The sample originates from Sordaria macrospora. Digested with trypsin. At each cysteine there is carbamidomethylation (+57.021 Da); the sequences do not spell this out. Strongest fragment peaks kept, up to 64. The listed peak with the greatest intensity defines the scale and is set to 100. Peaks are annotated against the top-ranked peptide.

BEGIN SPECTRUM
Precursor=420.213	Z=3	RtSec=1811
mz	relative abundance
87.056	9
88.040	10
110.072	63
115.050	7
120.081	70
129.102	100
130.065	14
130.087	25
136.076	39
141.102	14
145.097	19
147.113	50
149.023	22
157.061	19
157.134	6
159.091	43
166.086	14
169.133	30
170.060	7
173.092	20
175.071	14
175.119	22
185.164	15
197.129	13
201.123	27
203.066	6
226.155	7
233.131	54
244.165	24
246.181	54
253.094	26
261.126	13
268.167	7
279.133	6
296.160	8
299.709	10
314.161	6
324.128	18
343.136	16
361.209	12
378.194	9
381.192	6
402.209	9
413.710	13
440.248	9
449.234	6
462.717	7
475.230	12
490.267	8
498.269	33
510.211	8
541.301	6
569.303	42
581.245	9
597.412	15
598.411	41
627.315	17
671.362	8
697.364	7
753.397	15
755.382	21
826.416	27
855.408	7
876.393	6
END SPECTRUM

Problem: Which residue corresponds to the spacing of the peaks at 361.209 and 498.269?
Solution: Subtraction gives 137.060, which matches the residue mass of histidine (H) (137.059).

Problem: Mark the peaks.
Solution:
| m/z | ion |
|---|---|
| 147.113 | y1 |
| 246.181 | y2 |
| 361.209 | y3 |
| 498.269 | y4 |
| 569.303 | y5 |
| 755.382 | y6 |
| 378.194 | y6^2 |
| 826.416 | y7 |
| 413.710 | y7^2 |
| 449.234 | y8^2 |
| 261.126 | b2 |
| 129.102 | y1-H2O |
| 130.087 | y1-NH3 |
| 197.129 | b2-CH4SO |
| 440.248 | b5-CH4SO |
| 697.364 | b7-CH4SO |
| 233.131 | a2 |
| 324.128 | AHD internal |
| 510.211 | WAHD internal |
| 88.040 | imm(D) |
| 110.072 | imm(H) |
| 159.091 | imm(W) |

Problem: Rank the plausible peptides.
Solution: M(ox)LTAAWAHDVK
Confidence: 0.99

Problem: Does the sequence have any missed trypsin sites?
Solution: Missed sites: 0.

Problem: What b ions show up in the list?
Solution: b2.

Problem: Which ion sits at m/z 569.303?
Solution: m/z 569.303 is identified as y5, representing the last 5 residues (AHDVK), charge 1+.